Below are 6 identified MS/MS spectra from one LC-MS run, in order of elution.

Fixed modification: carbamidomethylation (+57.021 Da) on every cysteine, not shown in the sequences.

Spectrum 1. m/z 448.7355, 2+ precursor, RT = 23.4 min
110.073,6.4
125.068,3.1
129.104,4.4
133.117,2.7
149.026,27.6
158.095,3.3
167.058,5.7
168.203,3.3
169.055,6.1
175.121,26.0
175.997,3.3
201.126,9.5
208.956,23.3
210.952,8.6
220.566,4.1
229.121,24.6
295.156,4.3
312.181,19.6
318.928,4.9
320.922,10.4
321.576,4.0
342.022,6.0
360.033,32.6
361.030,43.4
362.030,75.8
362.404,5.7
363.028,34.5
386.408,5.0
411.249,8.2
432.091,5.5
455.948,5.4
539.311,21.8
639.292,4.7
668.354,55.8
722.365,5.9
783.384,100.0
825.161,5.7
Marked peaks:
ion	m/z
y1 +R	175.121
y2 +H	312.181
y3 +V	411.249
y4 +Q	539.311
y5 +E	668.354
y6 +D	783.384
b2 +ID	229.121
y1-NH3	158.095
y2-NH3	295.156
a2	201.126
immonium H	110.073
Match: IDEQVHR 0.99
Molecular formula: C37H61N13O13
Calculated monoisotopic mass: 895.4512 Da
Precursor mass error: +5.9 ppm
Intensity explained: 45%
Bond coverage: 6 of 6

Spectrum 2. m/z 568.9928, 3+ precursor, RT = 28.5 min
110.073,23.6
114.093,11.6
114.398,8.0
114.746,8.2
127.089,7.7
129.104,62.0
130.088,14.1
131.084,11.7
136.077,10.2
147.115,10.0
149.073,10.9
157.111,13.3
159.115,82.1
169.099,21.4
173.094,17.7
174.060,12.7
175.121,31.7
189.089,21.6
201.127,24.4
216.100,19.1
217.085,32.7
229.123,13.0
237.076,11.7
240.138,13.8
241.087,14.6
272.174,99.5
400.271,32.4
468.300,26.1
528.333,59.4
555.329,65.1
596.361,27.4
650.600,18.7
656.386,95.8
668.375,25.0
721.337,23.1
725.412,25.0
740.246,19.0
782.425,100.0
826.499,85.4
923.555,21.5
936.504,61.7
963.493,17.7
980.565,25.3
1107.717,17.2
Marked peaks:
ion	m/z
y1 +R	175.121
y2 +P	272.174
y3 +K	400.271
y4 +Q	528.333
y5 +Q	656.386
y7 +GL	826.499
y8 +P	923.555
y9 +G	980.565
b4	468.300
b5 +Q	596.361
b6 +E	725.412
b7 +G	782.425
b9 +PG	936.504
y1-H2O	157.111
Match: RPTLQEGPGLQQKPR 0.99
Molecular formula: C73H125N25O22
Calculated monoisotopic mass: 1703.9431 Da
Precursor mass error: +7.9 ppm
Intensity explained: 52%
Bond coverage: 11 of 14

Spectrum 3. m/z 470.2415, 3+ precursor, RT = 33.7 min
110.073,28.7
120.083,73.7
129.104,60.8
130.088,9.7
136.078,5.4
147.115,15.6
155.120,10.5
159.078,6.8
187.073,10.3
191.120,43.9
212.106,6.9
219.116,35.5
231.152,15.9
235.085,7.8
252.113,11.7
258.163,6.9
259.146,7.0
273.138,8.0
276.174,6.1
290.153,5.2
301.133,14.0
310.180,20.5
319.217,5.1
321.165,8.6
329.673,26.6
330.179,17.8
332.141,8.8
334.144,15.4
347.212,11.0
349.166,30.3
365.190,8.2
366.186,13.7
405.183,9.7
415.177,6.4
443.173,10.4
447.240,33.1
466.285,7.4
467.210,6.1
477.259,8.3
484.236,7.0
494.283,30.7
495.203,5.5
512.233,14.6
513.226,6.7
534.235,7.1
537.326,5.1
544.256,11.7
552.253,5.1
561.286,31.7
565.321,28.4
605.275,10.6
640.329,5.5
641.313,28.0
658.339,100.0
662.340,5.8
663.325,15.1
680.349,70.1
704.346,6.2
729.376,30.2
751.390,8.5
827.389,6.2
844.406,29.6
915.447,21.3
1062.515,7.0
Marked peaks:
ion	m/z
y1 +K	147.115
y2 +Y	310.180
y3 +H	447.240
y4 +N	561.286
y5 +P	658.339
y5++	329.673
y6 +A	729.376
y6++	365.190
y7 +D	844.406
y8 +A	915.447
y9 +F	1062.515
b2 +KF	276.174
b3 +A	347.212
b4 +F	494.283
b5 +A	565.321
b6 +D	680.349
b7 +A	751.390
y1-H2O	129.104
y1-NH3	130.088
y4-NH3	544.256
y5-NH3	641.313
b2-H2O	258.163
b2-NH3	259.146
b4-NH3	477.259
b6-H2O	662.340
b6-NH3	663.325
a3	319.217
a4	466.285
a5	537.326
AD-CO internal	159.078
AD internal	187.073
FA-CO internal	191.120
PN internal	212.106
FA internal	219.116
NH internal	252.113
HY-CO internal	273.138
AFA internal	290.153
HY internal	301.133
FAD internal	334.144
PNH internal	349.166
FAF internal	366.186
AFAD internal	405.183
NHY internal	415.177
PNHY internal	512.233
immonium H	110.073
immonium F	120.083
immonium Y	136.078
Match: KFAFADAPNHYK 0.99
Molecular formula: C67H93N17O17
Calculated monoisotopic mass: 1407.6935 Da
Precursor mass error: +6.5 ppm
Intensity explained: 87%
Bond coverage: 10 of 11

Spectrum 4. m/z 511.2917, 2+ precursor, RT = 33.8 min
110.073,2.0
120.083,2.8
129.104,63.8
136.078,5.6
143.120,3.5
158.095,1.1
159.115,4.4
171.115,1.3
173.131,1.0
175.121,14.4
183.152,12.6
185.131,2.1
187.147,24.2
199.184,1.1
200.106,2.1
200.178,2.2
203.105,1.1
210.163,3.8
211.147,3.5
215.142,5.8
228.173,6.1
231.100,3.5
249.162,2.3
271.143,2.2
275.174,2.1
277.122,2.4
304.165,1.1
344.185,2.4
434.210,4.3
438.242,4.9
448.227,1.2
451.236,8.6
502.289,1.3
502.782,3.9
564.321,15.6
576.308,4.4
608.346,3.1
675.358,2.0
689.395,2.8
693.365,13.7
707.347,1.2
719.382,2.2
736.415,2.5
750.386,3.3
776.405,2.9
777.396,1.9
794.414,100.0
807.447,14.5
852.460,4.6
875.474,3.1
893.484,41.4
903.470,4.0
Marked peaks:
ion	m/z
y1 +R	175.121
y2 +E	304.165
y3 +F	451.236
y4 +I	564.321
y5 +E	693.365
y6 +T	794.414
y7 +V	893.484
b2 +KV	228.173
y1-NH3	158.095
y3-NH3	434.210
y5-H2O	675.358
y6-H2O	776.405
y7-H2O	875.474
y7-H2O++	438.242
b2-H2O	210.163
b2-NH3	211.147
a2	200.178
parent-H2O++	502.289
parent-NH3++	502.782
TE-CO internal	203.105
TE internal	231.100
FE internal	277.122
TEI internal	344.185
immonium F	120.083
Match: KVTEIFER 0.99
Molecular formula: C46H76N12O14
Calculated monoisotopic mass: 1020.5604 Da
Precursor mass error: +8.3 ppm
Intensity explained: 58%
Bond coverage: 7 of 7

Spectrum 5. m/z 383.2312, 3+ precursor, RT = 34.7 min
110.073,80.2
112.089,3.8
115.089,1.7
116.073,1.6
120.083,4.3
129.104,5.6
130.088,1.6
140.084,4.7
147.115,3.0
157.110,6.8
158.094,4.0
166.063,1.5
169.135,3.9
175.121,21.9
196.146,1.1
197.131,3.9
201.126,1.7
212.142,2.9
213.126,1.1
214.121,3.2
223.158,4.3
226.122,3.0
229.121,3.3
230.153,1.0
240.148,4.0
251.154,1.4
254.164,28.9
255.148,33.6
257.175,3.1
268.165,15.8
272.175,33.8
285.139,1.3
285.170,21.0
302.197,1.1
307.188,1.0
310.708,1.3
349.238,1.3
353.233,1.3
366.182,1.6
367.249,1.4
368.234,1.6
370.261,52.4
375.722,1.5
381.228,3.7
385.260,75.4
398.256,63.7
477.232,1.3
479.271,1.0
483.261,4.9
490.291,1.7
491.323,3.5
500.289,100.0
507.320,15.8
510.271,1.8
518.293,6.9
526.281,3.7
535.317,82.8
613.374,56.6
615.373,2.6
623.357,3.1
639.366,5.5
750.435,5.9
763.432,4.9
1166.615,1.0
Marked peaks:
ion	m/z
y1 +R	175.121
y2 +P	272.175
y3 +I	385.260
y4 +D	500.289
y5 +I	613.374
y5++	307.188
y6 +H	750.435
y6++	375.722
b2 +RQ	285.170
b3 +I	398.256
b4 +H	535.317
b4++	268.165
b6 +ID	763.432
y1-H2O	157.110
y1-NH3	158.094
y2-H2O	254.164
y2-NH3	255.148
y3-H2O	367.249
y3-NH3	368.234
y4-NH3	483.261
b3-NH3	381.228
b4-NH3	518.293
a2	257.175
a3	370.261
a4	507.320
ID-CO internal	201.126
IH-CO internal	223.158
ID internal	229.121
IH internal	251.154
HID internal	366.182
IHID internal	479.271
immonium H	110.073
immonium R-NH3	112.089
Match: RQIHIDIPR 0.99
Molecular formula: C50H86N18O13
Calculated monoisotopic mass: 1146.6622 Da
Precursor mass error: +8.3 ppm
Intensity explained: 90%
Bond coverage: 7 of 8

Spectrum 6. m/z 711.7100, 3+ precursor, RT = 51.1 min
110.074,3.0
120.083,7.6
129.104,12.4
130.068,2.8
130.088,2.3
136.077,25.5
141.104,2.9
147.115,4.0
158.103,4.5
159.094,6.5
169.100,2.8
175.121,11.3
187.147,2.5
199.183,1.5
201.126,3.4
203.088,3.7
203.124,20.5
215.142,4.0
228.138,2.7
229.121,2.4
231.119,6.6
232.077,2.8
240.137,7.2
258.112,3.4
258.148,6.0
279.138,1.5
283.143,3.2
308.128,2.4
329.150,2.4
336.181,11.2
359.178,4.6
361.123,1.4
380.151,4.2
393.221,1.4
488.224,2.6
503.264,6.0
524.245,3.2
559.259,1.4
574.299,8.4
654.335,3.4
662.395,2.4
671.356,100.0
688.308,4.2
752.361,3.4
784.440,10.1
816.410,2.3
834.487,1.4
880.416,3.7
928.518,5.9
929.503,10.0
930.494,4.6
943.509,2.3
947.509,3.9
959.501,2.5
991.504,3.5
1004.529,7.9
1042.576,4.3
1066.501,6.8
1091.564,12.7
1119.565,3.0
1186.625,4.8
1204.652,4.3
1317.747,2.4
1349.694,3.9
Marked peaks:
ion	m/z
y1 +R	175.121
y4 +NVD	503.264
y5 +A	574.299
y6 +P	671.356
y6++	336.181
y7 +L	784.440
y8 +Y	947.509
y9 +G	1004.529
y10 +S	1091.564
y11 +L	1204.652
y12 +L	1317.747
b6	816.410
b7 +L	929.503
b8 +L	1042.576
b11 +SGY	1349.694
y5-NH3++	279.138
y6-NH3	654.335
y8-NH3	930.494
y11-H2O	1186.625
PA-CO internal	141.104
PA internal	169.100
LS internal	201.126
LSG-H2O internal	240.137
LSG internal	258.148
PAN internal	283.143
SGY internal	308.128
NVD internal	329.150
immonium Y	136.077
immonium W	159.094
Match: RPM[Oxidation]TWKLLSGYLPANVDR 0.90
Molecular formula: C96H153N27O26S
Calculated monoisotopic mass: 2132.1201 Da
Precursor mass error: -5.6 ppm
Intensity explained: 66%
Bond coverage: 10 of 17

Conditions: The sample was obtained from Homo sapiens. The fragmentation method was HCD.